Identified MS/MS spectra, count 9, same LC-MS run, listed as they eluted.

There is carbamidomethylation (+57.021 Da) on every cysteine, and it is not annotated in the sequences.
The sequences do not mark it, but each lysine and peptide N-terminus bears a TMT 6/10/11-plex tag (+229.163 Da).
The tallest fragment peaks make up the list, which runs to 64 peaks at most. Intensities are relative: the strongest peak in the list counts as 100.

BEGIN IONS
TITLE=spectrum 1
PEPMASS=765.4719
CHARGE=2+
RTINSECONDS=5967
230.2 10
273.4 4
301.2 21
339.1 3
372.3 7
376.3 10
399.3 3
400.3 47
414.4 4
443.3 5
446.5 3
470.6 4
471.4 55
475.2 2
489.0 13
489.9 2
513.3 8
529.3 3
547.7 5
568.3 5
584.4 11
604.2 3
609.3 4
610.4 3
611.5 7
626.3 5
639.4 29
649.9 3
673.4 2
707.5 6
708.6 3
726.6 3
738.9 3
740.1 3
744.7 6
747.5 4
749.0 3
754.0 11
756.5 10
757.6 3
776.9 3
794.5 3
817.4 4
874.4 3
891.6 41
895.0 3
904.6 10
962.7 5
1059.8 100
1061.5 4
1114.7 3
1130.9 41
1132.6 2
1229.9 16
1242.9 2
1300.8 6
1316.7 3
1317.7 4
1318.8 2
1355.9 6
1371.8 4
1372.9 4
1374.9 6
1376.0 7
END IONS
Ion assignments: 529.3 is y4, 626.3 is y5 +P, 794.5 is y7 +PA, 891.6 is y8 +P, 446.5 is y8²⁺, 962.7 is y9 +A, 1059.8 is y10 +P, 1130.9 is y11 +A, 1229.9 is y12 +V, 301.2 is b1 +A, 400.3 is b2 +V, 471.4 is b3 +A, 568.3 is b4 +P, 639.4 is b5 +A, 904.6 is b8 +PPA, 1114.7 is b10 +PI, 1242.9 is b11 +Q, 1355.9 is b12 +L, 399.3 is y3-NH3, 273.4 is a1, 372.3 is a2, 443.3 is a3, 611.5 is a5, 756.5 is prec-H2O²⁺
Proposed sequence: AVAPAPPAPIQLR - 99%
Precursor mass error: +0.0 ppm
Intensity explained: 70%
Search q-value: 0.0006

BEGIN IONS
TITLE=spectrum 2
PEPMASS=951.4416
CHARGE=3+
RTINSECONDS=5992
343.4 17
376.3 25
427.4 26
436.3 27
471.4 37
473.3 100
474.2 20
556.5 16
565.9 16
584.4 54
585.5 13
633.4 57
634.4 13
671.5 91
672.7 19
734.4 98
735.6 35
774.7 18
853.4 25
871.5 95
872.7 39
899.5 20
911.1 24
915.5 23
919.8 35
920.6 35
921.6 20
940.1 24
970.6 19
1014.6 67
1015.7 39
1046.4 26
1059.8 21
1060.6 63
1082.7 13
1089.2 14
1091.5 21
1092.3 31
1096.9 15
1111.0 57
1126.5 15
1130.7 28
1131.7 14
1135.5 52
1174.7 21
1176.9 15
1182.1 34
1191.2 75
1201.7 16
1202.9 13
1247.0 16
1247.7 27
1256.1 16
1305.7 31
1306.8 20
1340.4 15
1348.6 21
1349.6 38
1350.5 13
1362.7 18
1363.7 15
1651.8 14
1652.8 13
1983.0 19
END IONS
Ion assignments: 376.3 is y1 +K, 473.3 is y2 +P, 633.4 is y3 +C, 734.4 is y4 +T, 871.5 is y5 +H, 436.3 is y5²⁺, 970.6 is y6 +V, 1130.7 is y7 +C, 565.9 is y7²⁺, 1201.7 is y8 +A, 774.7 is y11²⁺ +GCE, 919.8 is y13²⁺ +CM, 1091.5 is y16²⁺ +PMD, 343.4 is b1 +I, 471.4 is b2 +Q, 584.4 is b3 +I, 671.5 is b4 +S, 899.5 is b6 +PM, 1014.6 is b7 +D, 1174.7 is b8 +C, 1305.7 is b9 +M, 1362.7 is b10 +G, 1651.8 is b12 +CE, 1059.8 is b16²⁺, 1111.0 is b17²⁺ +T, 911.1 is y13-H2O²⁺, 1082.7 is y16-H2O²⁺, 556.5 is a3, 474.2 is y2 isotope, 585.5 is b3 isotope, 634.4 is y3 isotope, 735.6 is y4 isotope, 1015.7 is b7 isotope, 1131.7 is y7 isotope, 1202.9 is y8 isotope, 1306.8 is b9 isotope, 1363.7 is b10 isotope, 1652.8 is b12 isotope
Proposed sequence: IQISPMDCMGCEACVHTCPK - 99%
Precursor mass error: +0.2 ppm
Intensity explained: 64%
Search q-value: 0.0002

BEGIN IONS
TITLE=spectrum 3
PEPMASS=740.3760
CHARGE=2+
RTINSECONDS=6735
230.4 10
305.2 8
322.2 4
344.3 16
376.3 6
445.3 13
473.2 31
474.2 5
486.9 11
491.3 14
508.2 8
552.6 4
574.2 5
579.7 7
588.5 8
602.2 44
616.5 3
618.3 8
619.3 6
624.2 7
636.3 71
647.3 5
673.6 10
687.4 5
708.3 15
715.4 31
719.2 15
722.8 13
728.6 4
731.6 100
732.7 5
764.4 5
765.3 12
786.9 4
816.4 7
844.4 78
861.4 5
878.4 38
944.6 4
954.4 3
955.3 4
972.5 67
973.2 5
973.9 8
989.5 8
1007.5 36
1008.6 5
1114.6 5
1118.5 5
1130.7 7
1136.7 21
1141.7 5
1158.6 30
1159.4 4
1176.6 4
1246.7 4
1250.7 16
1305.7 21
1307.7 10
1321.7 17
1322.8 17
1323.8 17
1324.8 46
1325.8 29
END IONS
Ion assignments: 322.2 is y2 +FR, 508.2 is y3 +W, 636.3 is y4 +Q, 765.3 is y5 +E, 878.4 is y6 +L, 1007.5 is y7 +E, 344.3 is b1 +N, 473.2 is b2 +E, 602.2 is b3 +E, 715.4 is b4 +L, 844.4 is b5 +E, 972.5 is b6 +Q, 1158.6 is b7 +W, 1305.7 is b8 +F, 305.2 is y2-NH3, 618.3 is y4-H2O, 861.4 is y6-NH3, 989.5 is y7-H2O, 1118.5 is y8-H2O, 954.4 is b6-H2O, 445.3 is a2, 574.2 is a3, 687.4 is a4, 816.4 is a5, 731.6 is prec-H2O²⁺, 474.2 is b2 isotope, 1008.6 is y7 isotope, 1159.4 is b7 isotope
Proposed sequence: NEELEQWFR - 99%
Precursor mass error: +1.2 ppm
Intensity explained: 64%
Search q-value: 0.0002

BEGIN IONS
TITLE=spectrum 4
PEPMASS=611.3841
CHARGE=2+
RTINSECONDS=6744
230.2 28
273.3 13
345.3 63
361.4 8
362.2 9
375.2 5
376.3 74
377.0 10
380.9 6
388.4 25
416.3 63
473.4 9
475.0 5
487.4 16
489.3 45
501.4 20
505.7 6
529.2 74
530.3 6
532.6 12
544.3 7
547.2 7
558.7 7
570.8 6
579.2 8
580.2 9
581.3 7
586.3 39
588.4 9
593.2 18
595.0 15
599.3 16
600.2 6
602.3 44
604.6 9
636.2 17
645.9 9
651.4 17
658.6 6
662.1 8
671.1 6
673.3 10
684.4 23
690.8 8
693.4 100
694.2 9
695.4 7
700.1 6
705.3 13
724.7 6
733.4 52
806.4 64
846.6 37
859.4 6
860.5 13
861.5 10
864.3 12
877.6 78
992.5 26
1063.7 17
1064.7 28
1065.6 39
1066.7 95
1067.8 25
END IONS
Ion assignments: 376.3 is y1 +K, 489.3 is y2 +L, 693.4 is y4 +GF, 806.4 is y5 +L, 877.6 is y6 +A, 345.3 is b1 +D, 416.3 is b2 +A, 529.2 is b3 +L, 586.3 is b4 +G, 733.4 is b5 +F, 846.6 is b6 +L, 860.5 is y6-NH3, 388.4 is a2, 501.4 is a3, 705.3 is a5, 602.3 is prec-H2O²⁺, 530.3 is b3 isotope, 694.2 is y4 isotope
Proposed sequence: DALGFLK - 99%
Precursor mass error: +0.2 ppm
Intensity explained: 56%
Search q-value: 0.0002

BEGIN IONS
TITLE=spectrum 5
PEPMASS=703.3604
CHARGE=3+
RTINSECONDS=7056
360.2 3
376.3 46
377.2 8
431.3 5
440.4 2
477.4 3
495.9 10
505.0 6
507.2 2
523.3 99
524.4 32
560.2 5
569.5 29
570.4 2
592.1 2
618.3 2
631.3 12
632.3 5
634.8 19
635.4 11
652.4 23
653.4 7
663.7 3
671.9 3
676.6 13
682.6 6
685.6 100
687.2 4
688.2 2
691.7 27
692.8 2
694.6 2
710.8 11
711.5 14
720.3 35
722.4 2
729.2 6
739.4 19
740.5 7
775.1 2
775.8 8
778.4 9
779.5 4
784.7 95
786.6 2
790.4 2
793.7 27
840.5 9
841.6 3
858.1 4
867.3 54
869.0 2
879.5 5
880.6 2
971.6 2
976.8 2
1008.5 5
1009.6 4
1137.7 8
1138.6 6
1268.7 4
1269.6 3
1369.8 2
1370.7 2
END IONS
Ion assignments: 376.3 is y1 +K, 523.3 is y2 +F, 652.4 is y3 +E, 739.4 is y4 +S, 840.5 is y5 +T, 631.3 is b5, 778.4 is b6 +F, 879.5 is b7 +T, 440.4 is b7²⁺, 1008.5 is b8 +E, 1137.7 is b9 +E, 569.5 is b9²⁺, 1268.7 is b10 +M, 634.8 is b10²⁺, 685.6 is b11²⁺ +T, 793.7 is b13²⁺ +SE, 867.3 is b14²⁺ +F, 722.4 is y4-NH3, 431.3 is b7-H2O²⁺, 495.9 is b8-H2O²⁺, 676.6 is b11-H2O²⁺, 784.7 is b13-H2O²⁺, 858.1 is b14-H2O²⁺, 360.2 is a2, 377.2 is y1 isotope, 524.4 is y2 isotope, 632.3 is b5 isotope, 653.4 is y3 isotope, 740.5 is y4 isotope, 779.5 is b6 isotope, 841.6 is y5 isotope, 880.6 is b7 isotope, 1009.6 is b8 isotope, 1138.6 is b9 isotope, 1269.6 is b10 isotope
Proposed sequence: SASGVFTEEMTSEFK - 99%
Precursor mass error: +2.1 ppm
Intensity explained: 80%
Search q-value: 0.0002

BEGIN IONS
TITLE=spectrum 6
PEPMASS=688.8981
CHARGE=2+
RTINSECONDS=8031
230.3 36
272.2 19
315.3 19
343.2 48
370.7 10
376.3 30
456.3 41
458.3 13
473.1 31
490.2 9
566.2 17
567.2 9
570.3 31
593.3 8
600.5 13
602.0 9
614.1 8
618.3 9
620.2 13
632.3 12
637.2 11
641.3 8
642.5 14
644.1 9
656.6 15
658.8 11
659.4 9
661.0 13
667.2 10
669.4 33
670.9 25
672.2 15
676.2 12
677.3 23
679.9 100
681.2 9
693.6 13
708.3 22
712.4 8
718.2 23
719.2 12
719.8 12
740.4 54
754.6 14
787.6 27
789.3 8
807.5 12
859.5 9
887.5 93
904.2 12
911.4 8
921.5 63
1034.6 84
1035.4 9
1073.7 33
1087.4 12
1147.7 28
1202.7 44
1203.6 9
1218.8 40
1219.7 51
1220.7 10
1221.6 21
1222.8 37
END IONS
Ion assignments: 490.2 is y3 +WER, 637.2 is y4 +F, 708.3 is y5 +A, 807.5 is y6 +V, 921.5 is y7 +N, 1034.6 is y8 +I, 343.2 is b1 +L, 456.3 is b2 +I, 570.3 is b3 +N, 669.4 is b4 +V, 740.4 is b5 +A, 887.5 is b6 +F, 1073.7 is b7 +W, 1202.7 is b8 +E, 315.3 is a1, 859.5 is a6, 679.9 is prec-H2O²⁺, 1035.4 is y8 isotope, 1203.6 is b8 isotope
Proposed sequence: LINVAFWER - 99%
Precursor mass error: +0.1 ppm
Intensity explained: 49%
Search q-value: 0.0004

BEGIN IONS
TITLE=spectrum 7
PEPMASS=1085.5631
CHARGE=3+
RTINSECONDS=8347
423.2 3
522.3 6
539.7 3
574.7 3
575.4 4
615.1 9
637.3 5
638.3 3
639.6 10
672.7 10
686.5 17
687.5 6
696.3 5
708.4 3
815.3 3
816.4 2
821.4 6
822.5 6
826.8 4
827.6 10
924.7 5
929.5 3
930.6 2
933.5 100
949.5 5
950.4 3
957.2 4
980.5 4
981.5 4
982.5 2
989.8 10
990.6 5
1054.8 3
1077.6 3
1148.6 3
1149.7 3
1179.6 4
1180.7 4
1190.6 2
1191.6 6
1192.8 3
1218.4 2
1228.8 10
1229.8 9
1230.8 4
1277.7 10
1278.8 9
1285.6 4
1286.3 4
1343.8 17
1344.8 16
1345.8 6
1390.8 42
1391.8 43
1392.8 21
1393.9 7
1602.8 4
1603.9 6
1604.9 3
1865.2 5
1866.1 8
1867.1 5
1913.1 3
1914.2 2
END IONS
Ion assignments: 686.5 is y4, 929.5 is y6 +NE, 1228.8 is y9 +PTT, 615.1 is y9²⁺, 1343.8 is y10 +D, 672.7 is y10²⁺, 1865.2 is y15, 989.8 is y16²⁺ +I, 708.4 is b4, 821.4 is b5 +L, 949.5 is b6 +Q, 1077.6 is b7 +Q, 1148.6 is b8 +A, 1277.7 is b9 +E, 639.6 is b9²⁺, 1390.8 is b10 +I, 1602.8 is b12 +PD, 687.5 is y4 isotope, 950.4 is b6 isotope, 1229.8 is y9 isotope, 1278.8 is b9 isotope, 1344.8 is y10 isotope, 1391.8 is b10 isotope
Proposed sequence: GNCFLQQAEIPDPLVDPTTNEPVNK - 99%
Precursor mass error: -0.6 ppm
Intensity explained: 47%
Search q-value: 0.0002

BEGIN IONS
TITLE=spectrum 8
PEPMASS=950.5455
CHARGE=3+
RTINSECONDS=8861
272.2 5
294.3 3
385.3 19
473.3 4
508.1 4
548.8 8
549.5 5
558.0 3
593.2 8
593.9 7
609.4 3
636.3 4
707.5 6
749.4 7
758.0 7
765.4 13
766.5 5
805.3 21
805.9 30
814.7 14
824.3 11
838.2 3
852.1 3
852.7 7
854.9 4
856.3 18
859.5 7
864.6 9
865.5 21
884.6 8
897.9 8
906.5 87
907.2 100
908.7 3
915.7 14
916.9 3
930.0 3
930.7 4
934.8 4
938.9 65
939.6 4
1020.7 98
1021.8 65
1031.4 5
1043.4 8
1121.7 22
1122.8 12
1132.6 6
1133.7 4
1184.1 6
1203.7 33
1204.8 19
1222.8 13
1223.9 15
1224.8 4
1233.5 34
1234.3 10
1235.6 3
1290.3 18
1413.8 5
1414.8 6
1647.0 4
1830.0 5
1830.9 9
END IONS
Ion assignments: 272.2 is y2 +PR, 385.3 is y3 +L, 765.4 is y7, 1020.7 is y10 +PAS, 1121.7 is y11 +T, 1222.8 is y12 +T, 1647.0 is y16, 824.3 is y16²⁺, 859.5 is b7, 1132.6 is b10 +ATT, 1413.8 is b13 +API, 707.5 is b13²⁺, 758.0 is b14²⁺ +T, 814.7 is b15²⁺ +L, 865.5 is b16²⁺ +T, 1830.0 is b17 +T, 915.7 is b17²⁺, 1043.4 is b20²⁺ +PAS, 1233.5 is b24²⁺, 856.3 is b16-H2O²⁺, 906.5 is b17-H2O²⁺, 805.9 is b15-H2O²⁺ or b15-NH3²⁺, 1203.7 is b11 or y25²⁺, 1021.8 is y10 isotope, 1122.8 is y11 isotope, 1133.7 is b10 isotope
Proposed sequence: LTDSGGVATTAPITLTTPASPALVLPR - 99%
Precursor mass error: +1.2 ppm
Intensity explained: 58%
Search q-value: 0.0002

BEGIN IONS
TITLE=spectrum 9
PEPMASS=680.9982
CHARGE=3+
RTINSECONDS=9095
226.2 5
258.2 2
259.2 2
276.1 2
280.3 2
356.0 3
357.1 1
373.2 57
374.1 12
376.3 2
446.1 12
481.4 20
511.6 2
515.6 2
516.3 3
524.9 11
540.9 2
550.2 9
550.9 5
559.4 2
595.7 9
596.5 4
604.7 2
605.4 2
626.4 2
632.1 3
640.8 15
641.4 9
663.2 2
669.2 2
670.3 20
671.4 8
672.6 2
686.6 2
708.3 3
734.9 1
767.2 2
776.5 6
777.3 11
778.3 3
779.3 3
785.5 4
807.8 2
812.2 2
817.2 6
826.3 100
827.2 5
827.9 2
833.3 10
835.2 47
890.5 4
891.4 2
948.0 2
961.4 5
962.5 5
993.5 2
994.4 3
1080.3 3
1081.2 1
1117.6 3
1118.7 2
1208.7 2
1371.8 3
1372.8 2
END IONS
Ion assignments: 276.1 is y2 +QE, 373.2 is y3 +P, 670.3 is y6 +PTV, 833.3 is y7 +Y, 993.5 is y8 +C, 1080.3 is y9 +S, 777.3 is b5, 890.5 is b6 +I, 961.4 is b7 +A, 481.4 is b7²⁺, 524.9 is b8²⁺ +S, 604.7 is b9²⁺ +C, 785.5 is b12²⁺ +YPT, 835.2 is b13²⁺ +V, 356.0 is y3-NH3, 595.7 is b9-H2O²⁺, 776.5 is b12-H2O²⁺, 826.3 is b13-H2O²⁺, 374.1 is y3 isotope, 671.4 is y6 isotope, 778.3 is b5 isotope, 891.4 is b6 isotope, 1081.2 is y9 isotope
Proposed sequence: DVFADIASCYPTVPQE - 99%
Precursor mass error: +0.7 ppm
Intensity explained: 71%
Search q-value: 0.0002

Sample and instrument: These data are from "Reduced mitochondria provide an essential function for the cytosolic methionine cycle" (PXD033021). The sample material stems from Paratrimastix pyriformis. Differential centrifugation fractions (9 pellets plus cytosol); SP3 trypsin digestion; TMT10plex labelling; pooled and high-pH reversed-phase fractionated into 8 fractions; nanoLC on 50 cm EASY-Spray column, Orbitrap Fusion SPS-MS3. Sample details: material: cells; tmt channels: differential centrifugation subcellular fractions (LOPIT). The digestion used trypsin. Measured on Orbitrap Fusion (CID). Low-resolution MS/MS; allow 0.5 m/z on fragment masses.